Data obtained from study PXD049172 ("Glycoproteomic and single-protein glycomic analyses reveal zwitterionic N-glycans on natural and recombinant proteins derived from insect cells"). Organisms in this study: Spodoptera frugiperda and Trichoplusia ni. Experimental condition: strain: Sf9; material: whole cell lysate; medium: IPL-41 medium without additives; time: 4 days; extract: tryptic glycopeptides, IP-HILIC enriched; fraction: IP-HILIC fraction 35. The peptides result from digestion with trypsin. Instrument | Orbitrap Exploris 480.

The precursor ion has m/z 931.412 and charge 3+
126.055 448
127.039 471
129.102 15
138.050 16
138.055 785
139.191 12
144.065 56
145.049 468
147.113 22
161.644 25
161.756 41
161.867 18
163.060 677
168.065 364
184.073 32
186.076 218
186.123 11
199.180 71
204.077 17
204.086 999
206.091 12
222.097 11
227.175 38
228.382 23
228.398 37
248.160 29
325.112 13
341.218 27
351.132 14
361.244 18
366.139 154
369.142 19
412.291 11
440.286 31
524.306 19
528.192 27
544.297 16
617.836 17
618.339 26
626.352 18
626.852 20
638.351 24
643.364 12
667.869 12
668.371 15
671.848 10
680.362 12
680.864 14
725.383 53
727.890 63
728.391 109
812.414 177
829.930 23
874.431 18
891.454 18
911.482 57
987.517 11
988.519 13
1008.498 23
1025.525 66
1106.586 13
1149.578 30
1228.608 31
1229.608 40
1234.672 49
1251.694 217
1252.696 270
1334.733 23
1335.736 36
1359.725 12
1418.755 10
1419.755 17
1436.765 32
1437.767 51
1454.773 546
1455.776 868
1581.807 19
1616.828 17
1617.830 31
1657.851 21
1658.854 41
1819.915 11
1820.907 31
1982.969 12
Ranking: {"LLN[Glycan:HexNAc2Hex7]VSSNYLTK": "high"}
Modified residues: an N-glycan of composition HexNAc2Hex7 on N3 | Molecular formula: C114H190N16O63 | Calculated monoisotopic mass: 2791.2156 Da | Bond coverage: 9 of 10 | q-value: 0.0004 | Neutral mass: 2791.214 Da | Order taken from the database: none
Matched peaks: {"oxonium HexNAc": 204.09, "Y1 M+1": 1455.78, "oxonium HexNAc fragment": 138.06, "Y1": 1454.77, "oxonium HexNAc-2H2O": 168.07, "Y0 M+1": 1252.70, "oxonium HexNAc-H2O": 186.08, "Y0": 1251.69, "y7": 812.41, "oxonium HexHexNAc": 366.14, "b7": 728.39, "a2": 199.18, "y9": 1025.53, "Y1^2": 727.89, "y8": 911.48, "oxonium HexNAc fragment": 144.07, "y6": 725.38, "Y2 M+1": 1658.85, "b2": 227.18, "b4": 440.29, "y2": 248.16, "oxonium Hex2HexNAc": 528.19, "b3": 341.22, "y5": 638.35, "y9-NH3": 1008.50, "y1": 147.11, "Y2": 1657.85, "Y0^2 M+1": 626.85, "y4": 524.31, "Y0^2": 626.35, "b8-NH3": 874.43, "y3": 361.24, "b8": 891.45, "y1-H2O": 129.10, "b9-NH3 M+1": 988.52, "Y3": 1819.92, "b9-NH3": 987.52, "a4": 412.29}